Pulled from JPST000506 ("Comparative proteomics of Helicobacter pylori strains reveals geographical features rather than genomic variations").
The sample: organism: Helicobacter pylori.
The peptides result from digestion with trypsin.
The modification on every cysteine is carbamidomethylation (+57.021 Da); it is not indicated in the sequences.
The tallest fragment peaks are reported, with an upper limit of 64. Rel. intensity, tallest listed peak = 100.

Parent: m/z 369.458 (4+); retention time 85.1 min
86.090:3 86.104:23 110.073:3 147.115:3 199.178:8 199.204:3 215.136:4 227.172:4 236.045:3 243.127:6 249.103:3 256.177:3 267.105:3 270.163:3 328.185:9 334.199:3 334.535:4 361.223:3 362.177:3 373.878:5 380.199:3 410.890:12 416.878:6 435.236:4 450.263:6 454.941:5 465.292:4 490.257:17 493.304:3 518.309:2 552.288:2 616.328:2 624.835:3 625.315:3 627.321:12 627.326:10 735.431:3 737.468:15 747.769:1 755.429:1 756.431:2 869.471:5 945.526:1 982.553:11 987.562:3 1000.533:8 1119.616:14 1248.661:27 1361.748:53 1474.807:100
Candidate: IIEHINKHESVR - very strong, 99%
Intensity explained: 43%
Bond coverage: 9 of 11
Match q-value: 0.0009
From protein: Polysaccharide deacetylase (pdaA, A0A377RPV0)
Protein positions: 263-274
Neutral mass: 1473.803 Da
Matched peaks:
361.22: y3 +SVR
490.26: y4 +E
627.32: y5 +H
755.43: y6 +K
869.47: y7 +N
435.24: y7^2+
982.55: y8 +I
328.19: y8^3+
1119.62: y9 +H
373.88: y9^3+
1248.66: y10 +E
624.84: y10^2+
1361.75: y11 +I
227.17: b2 +II
256.18: y2-H2O
616.33: y10-NH3^2+
199.18: a2
380.20: int IEH
110.07: immonium H